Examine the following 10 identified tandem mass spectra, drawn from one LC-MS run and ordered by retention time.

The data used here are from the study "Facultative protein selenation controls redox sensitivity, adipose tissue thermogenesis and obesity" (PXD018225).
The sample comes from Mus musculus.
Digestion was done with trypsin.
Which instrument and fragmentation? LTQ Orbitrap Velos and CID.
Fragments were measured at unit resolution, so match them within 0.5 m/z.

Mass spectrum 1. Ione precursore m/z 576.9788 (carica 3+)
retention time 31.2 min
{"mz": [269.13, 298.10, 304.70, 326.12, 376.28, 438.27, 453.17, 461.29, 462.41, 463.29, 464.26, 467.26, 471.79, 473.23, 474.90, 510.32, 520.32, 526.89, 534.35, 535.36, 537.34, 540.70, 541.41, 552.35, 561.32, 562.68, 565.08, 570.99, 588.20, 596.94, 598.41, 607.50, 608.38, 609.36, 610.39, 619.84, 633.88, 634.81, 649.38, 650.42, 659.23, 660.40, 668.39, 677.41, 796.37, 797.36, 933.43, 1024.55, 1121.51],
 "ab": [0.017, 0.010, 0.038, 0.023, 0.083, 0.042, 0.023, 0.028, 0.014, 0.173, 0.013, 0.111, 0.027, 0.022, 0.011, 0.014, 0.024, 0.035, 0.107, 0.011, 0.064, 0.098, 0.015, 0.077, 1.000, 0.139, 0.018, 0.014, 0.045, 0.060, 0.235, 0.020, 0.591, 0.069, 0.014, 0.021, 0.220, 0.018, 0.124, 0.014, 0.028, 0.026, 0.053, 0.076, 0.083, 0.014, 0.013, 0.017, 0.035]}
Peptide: (+229.16)-AHVAPC(+125.05)FDASK(+229.16)
Chance of being right: 0.99
Share of listed intensity explained: 83%; Order not shown by the fragments: A1-H2
Ion assignments: [(561.32, "y(7)++"), (608.38, "b(4)"), (598.41, "b(8)++"), (633.88, "b(9)++"), (463.29, "y(2)"), (649.38, "y(4)"), (467.26, "b(6)++"), (534.35, "y(3)"), (540.70, "b(7)++"), (796.37, "y(5)"), (376.28, "y(1)"), (552.35, "y(7)-H2O++"), (609.36, "b(4) isotope"), (537.34, "b(3)"), (596.94, "y(8)++"), (668.39, "b(10)-H2O++"), (438.27, "b(2)"), (304.70, "b(4)++"), (1121.51, "y(7)"), (1024.55, "y(6)"), (650.42, "y(4) isotope"), (797.36, "y(5) isotope"), (464.26, "y(2) isotope"), (535.36, "y(3) isotope")]

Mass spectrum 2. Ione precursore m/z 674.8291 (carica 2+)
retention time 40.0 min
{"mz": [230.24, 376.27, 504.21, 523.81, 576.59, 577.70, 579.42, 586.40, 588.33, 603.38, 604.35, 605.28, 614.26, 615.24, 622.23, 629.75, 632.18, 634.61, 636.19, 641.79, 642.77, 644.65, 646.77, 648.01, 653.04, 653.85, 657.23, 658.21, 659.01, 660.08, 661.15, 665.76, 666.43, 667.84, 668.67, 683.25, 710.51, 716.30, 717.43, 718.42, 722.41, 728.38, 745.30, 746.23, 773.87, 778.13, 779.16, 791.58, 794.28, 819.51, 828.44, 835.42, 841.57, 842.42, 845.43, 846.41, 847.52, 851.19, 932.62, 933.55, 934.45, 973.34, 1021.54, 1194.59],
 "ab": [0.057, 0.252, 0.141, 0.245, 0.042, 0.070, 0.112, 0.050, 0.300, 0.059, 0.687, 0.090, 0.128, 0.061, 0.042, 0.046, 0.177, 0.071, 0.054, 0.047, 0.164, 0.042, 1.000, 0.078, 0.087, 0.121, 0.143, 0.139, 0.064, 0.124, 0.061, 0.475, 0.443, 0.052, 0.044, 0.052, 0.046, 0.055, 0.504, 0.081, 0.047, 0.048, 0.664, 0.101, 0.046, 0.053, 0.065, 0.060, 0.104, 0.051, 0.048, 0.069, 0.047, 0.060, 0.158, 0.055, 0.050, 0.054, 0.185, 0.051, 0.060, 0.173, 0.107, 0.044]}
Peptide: (+42.01)-MENSQLC(+125.05)K(+229.16)
Chance of being right: 0.99
Share of listed intensity explained: 53%; Order not shown by the fragments: none
Ion assignments: [(604.35, "y(2)"), (745.30, "b(6)"), (717.43, "y(3)"), (665.76, "precursor-H2O++"), (588.33, "y(7)++"), (376.27, "y(1)"), (523.81, "y(6)++"), (932.62, "y(5)"), (632.18, "b(5)"), (973.34, "b(7)"), (845.43, "y(4)"), (504.21, "b(4)"), (614.26, "b(5)-H2O"), (579.42, "y(7)-H2O++"), (746.23, "b(6) isotope"), (605.28, "y(2) isotope"), (718.42, "y(3) isotope"), (846.41, "y(4) isotope"), (933.55, "y(5) isotope"), (586.40, "y(2)-H2O"), (828.44, "y(4)-NH3"), (728.38, "b(6)-NH3")]

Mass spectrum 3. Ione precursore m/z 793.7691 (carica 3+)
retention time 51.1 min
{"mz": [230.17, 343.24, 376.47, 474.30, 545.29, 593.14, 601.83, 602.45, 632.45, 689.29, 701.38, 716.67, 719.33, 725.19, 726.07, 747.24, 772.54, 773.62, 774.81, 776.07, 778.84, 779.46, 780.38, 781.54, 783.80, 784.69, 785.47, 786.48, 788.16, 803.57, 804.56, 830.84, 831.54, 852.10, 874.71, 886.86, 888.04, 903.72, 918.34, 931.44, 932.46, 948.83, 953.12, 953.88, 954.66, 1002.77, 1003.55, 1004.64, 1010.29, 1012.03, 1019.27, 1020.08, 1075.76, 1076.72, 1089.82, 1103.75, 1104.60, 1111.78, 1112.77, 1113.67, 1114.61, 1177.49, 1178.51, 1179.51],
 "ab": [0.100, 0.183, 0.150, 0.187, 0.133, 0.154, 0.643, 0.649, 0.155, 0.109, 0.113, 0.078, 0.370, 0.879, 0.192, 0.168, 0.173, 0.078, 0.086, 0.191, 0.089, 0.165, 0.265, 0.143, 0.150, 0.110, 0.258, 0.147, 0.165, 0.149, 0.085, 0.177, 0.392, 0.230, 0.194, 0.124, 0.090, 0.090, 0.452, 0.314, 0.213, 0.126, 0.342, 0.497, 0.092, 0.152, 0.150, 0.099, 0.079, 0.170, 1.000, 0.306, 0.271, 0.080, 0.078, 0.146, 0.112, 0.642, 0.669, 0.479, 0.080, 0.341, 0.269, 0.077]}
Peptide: (+229.16)-IMASSPDMDQATVSALRK(+229.16)
Chance of being right: 0.99
Share of listed intensity explained: 48%; Order not shown by the fragments: P6-D7, M8-D9, Q10-A11, T12-V13, S14-R17
Ion assignments: [(1019.27, "y(17)++"), (725.19, "y(11)++"), (601.83, "y(9)++"), (953.88, "y(16)++"), (918.34, "y(15)++"), (719.33, "b(5)"), (1177.49, "b(9)"), (931.44, "b(7)"), (1178.51, "b(9) isotope"), (785.47, "y(5)-H2O"), (932.46, "b(7) isotope"), (874.71, "y(14)++"), (474.30, "b(2)"), (343.24, "b(1)"), (830.84, "y(13)++"), (632.45, "b(4)"), (1002.77, "b(17)++"), (376.47, "y(1)"), (803.57, "y(5)"), (786.48, "y(5)-H2O isotope"), (545.29, "b(3)"), (701.38, "b(5)-H2O"), (689.29, "b(11)++"), (804.56, "y(5) isotope")]

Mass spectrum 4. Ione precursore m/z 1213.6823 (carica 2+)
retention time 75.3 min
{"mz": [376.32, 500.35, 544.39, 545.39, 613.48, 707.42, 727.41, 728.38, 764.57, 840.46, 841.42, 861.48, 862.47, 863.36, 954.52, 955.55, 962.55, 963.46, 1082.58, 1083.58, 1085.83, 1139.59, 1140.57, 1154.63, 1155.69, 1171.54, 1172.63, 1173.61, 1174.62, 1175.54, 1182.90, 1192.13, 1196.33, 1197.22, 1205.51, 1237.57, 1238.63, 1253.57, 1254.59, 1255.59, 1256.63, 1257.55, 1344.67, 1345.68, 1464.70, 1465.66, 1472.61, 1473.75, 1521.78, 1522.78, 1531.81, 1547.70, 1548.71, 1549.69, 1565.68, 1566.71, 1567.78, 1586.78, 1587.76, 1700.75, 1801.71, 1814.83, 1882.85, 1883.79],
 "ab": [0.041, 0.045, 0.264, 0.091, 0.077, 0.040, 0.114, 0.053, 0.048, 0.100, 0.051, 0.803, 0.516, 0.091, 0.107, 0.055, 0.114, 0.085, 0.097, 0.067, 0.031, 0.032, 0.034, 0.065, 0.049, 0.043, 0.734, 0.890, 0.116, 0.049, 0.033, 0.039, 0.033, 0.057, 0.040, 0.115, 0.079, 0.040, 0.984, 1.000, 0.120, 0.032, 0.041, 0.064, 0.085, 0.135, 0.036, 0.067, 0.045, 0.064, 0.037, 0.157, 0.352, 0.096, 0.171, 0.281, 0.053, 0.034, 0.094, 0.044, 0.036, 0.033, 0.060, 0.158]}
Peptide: (+229.16)-GNVLNLNGAGDPLTPGYPAK(+229.16)
Chance of being right: 0.99
Share of listed intensity explained: 60%; Order not shown by the fragments: G1-V3, G8-A9, P12-L13, P18-A19
Ion assignments: [(1254.59, "b(11)"), (861.48, "y(6)"), (1172.63, "y(9)"), (862.47, "y(6) isotope"), (1548.71, "b(14)-NH3"), (544.39, "y(3)"), (1565.68, "b(14)"), (1547.70, "b(14)-H2O"), (1237.57, "b(11)-NH3"), (727.41, "b(5)"), (962.55, "y(7)"), (954.52, "b(7)"), (840.46, "b(6)"), (1082.58, "b(9)"), (1549.69, "b(14)-NH3 isotope"), (545.39, "y(3) isotope"), (963.46, "y(7) isotope"), (1464.70, "b(13)"), (1238.63, "b(11)-NH3 isotope"), (613.48, "b(4)"), (1083.58, "b(9) isotope"), (1154.63, "y(9)-H2O"), (1882.85, "b(17)"), (955.55, "b(7) isotope"), (728.38, "b(5) isotope"), (841.42, "b(6) isotope"), (764.57, "y(5)"), (500.35, "b(3)"), (1344.67, "y(11)"), (376.32, "y(1)"), (707.42, "y(4)"), (1586.78, "y(14)"), (1139.59, "b(10)")]

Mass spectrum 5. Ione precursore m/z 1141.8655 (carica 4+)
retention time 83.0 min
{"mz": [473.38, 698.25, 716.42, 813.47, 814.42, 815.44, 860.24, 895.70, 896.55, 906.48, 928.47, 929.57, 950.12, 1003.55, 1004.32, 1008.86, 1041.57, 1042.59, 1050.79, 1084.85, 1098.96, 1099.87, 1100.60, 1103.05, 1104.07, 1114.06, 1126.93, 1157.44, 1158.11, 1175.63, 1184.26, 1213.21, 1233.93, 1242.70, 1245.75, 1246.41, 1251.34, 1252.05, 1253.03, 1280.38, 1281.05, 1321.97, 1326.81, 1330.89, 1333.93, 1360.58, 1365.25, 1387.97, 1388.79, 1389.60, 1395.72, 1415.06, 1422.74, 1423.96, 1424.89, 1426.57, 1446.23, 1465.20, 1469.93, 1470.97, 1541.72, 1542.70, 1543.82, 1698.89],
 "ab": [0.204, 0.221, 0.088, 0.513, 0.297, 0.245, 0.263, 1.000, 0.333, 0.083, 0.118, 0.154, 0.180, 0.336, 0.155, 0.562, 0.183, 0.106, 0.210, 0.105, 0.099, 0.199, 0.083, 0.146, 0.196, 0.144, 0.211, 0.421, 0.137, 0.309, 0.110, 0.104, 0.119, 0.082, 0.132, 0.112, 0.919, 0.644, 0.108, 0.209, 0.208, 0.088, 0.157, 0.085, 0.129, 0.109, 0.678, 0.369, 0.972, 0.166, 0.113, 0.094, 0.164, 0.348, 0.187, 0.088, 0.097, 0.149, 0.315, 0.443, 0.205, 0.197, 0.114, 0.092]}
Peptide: (+229.16)-AWTQVLLGQAEDK(+229.16)AEVDMDTDAPQVSHK(+229.16)PGGEPK(+229.16)
Chance of being right: 0.99
Share of listed intensity explained: 40%; Order not shown by the fragments: A1-L6, G8-D12, A14-E15, M18-D19, P23-K28, P29-E32, P33-K34
Ion assignments: [(895.70, "y(13)++"), (1008.86, "y(22)+++"), (813.47, "y(6)"), (1157.44, "b(17)++"), (1387.97, "b(21)++"), (1423.96, "b(22)++"), (1003.55, "y(15)++"), (814.42, "y(6) isotope"), (1280.38, "b(19)++"), (1541.72, "b(12)"), (473.38, "y(2)"), (1099.87, "b(16)++"), (1542.70, "b(12) isotope"), (1041.57, "b(7)"), (950.12, "b(13)++"), (1333.93, "y(21)++"), (1233.93, "y(19)++"), (928.47, "b(6)"), (1184.26, "y(18)++"), (1042.59, "b(7) isotope"), (1213.21, "y(28)+++"), (716.42, "y(5) or b(4)"), (1321.97, "b(31)+++ or b(20)-H2O++"), (1330.89, "b(20)++")]

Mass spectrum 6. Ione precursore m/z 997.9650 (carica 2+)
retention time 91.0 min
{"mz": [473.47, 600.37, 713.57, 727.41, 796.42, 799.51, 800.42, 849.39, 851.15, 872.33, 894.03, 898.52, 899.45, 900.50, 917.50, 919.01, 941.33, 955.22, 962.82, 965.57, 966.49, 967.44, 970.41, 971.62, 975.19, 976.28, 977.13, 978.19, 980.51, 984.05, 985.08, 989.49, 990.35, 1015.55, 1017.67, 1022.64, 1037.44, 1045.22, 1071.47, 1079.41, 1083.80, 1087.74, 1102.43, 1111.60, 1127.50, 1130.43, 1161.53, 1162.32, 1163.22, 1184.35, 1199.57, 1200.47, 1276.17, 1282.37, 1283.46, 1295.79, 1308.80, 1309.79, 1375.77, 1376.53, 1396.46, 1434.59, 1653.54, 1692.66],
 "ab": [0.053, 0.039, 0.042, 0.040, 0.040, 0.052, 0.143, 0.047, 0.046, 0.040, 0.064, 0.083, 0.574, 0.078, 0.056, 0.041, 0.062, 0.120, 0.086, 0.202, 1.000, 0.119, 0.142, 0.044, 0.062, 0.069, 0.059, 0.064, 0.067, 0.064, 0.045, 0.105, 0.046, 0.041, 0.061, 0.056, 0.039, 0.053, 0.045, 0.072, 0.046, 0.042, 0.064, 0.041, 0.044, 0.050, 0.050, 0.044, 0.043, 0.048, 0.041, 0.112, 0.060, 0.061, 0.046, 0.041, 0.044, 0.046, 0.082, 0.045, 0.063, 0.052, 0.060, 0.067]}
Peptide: (+229.16)-LEQLC(+125.05)EEFSEEER
Chance of being right: 0.90
Share of listed intensity explained: 7%; Order not shown by the fragments: L1-Q3, F8-R13
Ion assignments: [(941.33, "b(5)"), (1282.37, "y(9)"), (1283.46, "y(9) isotope"), (713.57, "b(4)"), (1199.57, "b(7)"), (796.42, "y(6)"), (1037.44, "y(8)-NH3"), (600.37, "b(3)")]

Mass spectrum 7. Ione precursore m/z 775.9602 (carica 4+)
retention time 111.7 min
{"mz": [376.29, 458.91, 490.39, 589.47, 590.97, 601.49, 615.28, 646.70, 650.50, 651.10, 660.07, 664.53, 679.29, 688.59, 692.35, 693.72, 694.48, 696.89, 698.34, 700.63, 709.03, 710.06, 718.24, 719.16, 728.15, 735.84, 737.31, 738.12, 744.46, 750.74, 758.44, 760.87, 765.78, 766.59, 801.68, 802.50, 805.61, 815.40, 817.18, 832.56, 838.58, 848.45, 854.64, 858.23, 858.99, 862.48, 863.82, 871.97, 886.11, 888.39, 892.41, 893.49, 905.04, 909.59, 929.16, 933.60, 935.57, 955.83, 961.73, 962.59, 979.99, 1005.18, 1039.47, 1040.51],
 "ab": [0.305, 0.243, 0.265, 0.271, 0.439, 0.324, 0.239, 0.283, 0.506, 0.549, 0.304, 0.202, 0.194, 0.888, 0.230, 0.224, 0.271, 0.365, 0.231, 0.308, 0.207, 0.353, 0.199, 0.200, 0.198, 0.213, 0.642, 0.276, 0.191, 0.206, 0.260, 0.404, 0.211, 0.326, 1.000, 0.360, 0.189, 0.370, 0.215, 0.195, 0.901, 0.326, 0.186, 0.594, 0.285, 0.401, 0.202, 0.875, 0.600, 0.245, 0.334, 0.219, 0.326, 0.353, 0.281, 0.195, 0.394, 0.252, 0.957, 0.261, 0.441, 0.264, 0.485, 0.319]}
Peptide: (+229.16)-K(+229.16)TVEPFASVIALPHLFSSEVNK(+229.16)
Chance of being right: 0.99
Share of listed intensity explained: 29%; Order not shown by the fragments: K1-E4, F6-A7, V9-A11, P13-H14
Ion assignments: [(801.68, "b(11)++"), (737.31, "b(16)+++"), (858.23, "b(12)++"), (650.50, "b(14)+++"), (1039.47, "y(7)"), (935.57, "y(15)++"), (696.89, "y(17)+++"), (892.41, "y(6)"), (1040.51, "y(7) isotope"), (376.29, "y(1)"), (660.07, "b(8)++"), (589.47, "y(3)"), (490.39, "y(2)"), (458.91, "b(4)++"), (893.49, "y(6) isotope"), (750.74, "y(11)++"), (718.24, "y(4)")]

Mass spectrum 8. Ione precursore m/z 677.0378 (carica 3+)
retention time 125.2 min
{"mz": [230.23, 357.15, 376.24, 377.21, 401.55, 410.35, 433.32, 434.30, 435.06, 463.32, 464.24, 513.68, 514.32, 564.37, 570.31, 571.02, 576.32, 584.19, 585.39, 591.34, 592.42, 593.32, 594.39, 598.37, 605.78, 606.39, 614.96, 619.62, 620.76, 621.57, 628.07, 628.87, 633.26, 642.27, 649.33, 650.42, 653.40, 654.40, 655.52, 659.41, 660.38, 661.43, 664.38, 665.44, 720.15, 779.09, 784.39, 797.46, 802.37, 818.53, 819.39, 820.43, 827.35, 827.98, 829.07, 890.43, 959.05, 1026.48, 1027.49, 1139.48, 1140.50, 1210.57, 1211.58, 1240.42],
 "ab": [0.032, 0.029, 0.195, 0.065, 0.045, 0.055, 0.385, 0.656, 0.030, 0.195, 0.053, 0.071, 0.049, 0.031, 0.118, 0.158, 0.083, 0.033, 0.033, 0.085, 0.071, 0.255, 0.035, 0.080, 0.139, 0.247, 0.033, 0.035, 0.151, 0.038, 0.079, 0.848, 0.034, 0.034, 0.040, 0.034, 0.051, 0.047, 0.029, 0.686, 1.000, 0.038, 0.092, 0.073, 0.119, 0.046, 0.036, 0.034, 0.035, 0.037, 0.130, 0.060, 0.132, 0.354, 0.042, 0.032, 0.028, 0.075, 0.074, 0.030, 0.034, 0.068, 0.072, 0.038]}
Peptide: (+229.16)-YFLPFELAC(+125.05)QSK(+229.16)
Chance of being right: 0.90
Share of listed intensity explained: 19%; Order not shown by the fragments: Y1-L3, P4-E6
Ion assignments: [(463.32, "y(2)"), (376.24, "y(1)"), (605.78, "b(8)++"), (827.35, "b(11)++"), (819.39, "y(4)"), (720.15, "b(9)++"), (570.31, "b(7)++"), (591.34, "y(3)"), (1026.48, "b(6)"), (1210.57, "b(8)"), (377.21, "y(1) isotope"), (820.43, "y(4) isotope"), (464.24, "y(2) isotope"), (653.40, "b(3)"), (802.37, "y(4)-NH3"), (890.43, "y(5)")]

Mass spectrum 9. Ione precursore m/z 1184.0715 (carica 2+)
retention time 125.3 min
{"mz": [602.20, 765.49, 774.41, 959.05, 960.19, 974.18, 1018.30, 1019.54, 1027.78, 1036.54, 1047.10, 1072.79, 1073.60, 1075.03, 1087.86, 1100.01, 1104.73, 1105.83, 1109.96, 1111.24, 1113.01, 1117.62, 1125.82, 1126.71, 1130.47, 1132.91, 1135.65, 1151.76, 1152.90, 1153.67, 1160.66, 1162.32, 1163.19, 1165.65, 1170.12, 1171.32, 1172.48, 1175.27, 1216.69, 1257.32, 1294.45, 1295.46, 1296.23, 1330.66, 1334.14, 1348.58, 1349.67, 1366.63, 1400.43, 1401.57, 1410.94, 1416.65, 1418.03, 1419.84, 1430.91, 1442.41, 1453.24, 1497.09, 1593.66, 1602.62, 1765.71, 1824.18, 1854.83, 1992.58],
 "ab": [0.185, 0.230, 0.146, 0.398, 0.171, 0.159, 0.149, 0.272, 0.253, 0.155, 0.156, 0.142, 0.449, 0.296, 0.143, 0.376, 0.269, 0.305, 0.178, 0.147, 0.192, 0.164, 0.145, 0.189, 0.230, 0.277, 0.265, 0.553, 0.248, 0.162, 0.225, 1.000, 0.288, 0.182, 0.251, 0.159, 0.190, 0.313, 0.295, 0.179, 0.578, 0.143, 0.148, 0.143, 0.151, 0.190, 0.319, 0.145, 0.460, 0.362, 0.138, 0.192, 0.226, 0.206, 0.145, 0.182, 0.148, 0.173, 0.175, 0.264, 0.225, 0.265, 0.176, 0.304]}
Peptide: (+229.16)-WGEYWC(+125.05)DVTVNGLDTVR
Chance of being right: 0.90
Share of listed intensity explained: 21%; Order not shown by the fragments: W1-E3, C6-D7, V8-V10, N11-D14, T15-R17
Ion assignments: [(1294.45, "b(7)"), (1073.60, "y(10)"), (1175.27, "precursor-H2O++"), (1992.58, "b(14)"), (1602.62, "y(13)"), (765.49, "b(4)"), (1765.71, "y(14)"), (1416.65, "y(12)"), (602.20, "b(3)"), (1593.66, "b(10)"), (774.41, "y(7)"), (1295.46, "b(7) isotope")]

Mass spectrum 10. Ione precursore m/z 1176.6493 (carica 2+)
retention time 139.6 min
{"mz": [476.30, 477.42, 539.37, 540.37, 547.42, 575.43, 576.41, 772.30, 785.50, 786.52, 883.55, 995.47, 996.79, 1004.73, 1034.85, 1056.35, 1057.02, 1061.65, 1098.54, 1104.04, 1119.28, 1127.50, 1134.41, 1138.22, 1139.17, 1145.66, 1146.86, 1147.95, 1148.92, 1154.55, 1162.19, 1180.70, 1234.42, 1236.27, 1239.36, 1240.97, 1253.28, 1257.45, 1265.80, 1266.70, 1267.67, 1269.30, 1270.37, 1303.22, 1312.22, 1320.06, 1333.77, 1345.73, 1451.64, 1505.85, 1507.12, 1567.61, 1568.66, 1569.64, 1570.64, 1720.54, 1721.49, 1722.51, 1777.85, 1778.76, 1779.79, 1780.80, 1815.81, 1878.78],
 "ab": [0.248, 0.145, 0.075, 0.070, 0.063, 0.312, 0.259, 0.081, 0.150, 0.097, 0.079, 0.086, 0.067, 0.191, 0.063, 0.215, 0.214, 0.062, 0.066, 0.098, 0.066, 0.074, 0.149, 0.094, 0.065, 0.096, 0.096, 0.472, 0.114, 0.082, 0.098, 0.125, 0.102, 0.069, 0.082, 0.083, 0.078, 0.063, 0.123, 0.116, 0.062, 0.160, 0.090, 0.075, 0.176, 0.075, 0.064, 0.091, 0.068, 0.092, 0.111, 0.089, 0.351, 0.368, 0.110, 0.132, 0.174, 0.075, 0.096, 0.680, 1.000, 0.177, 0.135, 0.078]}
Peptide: (+229.16)-VFVPLPGSTVMLC(+125.05)DYK(+229.16)
Chance of being right: 0.90
Share of listed intensity explained: 14%; Order not shown by the fragments: V1-F2, P4-L5, P6-T9, V10-M11, L12-D14, Y15-K16
Ion assignments: [(575.43, "b(3)"), (476.30, "b(2)"), (785.50, "b(5)"), (786.52, "b(5) isotope"), (1777.85, "y(13)"), (1567.61, "y(11)"), (995.47, "y(5)"), (539.37, "y(2)"), (1127.50, "b(9)"), (547.42, "a(3)")]